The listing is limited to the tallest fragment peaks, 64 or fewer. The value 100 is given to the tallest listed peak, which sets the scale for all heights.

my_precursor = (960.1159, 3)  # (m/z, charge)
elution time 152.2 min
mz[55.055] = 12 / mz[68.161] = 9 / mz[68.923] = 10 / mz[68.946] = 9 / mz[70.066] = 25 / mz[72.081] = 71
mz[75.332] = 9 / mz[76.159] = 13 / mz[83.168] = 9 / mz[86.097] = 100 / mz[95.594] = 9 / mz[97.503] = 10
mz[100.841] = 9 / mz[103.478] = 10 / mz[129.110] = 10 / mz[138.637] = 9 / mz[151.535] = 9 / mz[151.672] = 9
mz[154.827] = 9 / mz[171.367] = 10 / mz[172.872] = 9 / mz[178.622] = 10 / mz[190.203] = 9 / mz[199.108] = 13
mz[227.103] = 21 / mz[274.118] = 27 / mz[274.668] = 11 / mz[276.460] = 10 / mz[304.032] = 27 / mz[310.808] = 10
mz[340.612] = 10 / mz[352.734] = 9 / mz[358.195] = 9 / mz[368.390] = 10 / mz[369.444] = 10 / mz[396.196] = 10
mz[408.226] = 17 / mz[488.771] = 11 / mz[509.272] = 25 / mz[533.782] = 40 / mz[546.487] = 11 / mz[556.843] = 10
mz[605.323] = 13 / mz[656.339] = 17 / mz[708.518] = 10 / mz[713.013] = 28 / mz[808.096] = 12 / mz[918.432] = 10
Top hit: SWNGQYTVDC[Carbamidomethyl]NTVSSLPELAFTFGGK, 0.60 / none of these, 0.40
Identified fragments: 70.066 Imm-P | 72.081 Imm-V | 86.097 Imm-L/I | 199.108 int. PE-CO | 227.103 int. PE | 274.118 b2 | 408.226 y4 | 509.272 y5 | 533.782 y10²⁺ | 656.339 y6

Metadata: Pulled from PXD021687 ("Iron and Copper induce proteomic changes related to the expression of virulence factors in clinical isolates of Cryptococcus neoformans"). Organism: Cryptococcus neoformans VNI. Sample conditions: strain: clinical isolate 2807 (VNI); material: cytoplasmic protein extract of yeast cells; medium: minimal medium. The protease used was trypsin. Instrument | Q Exactive HF.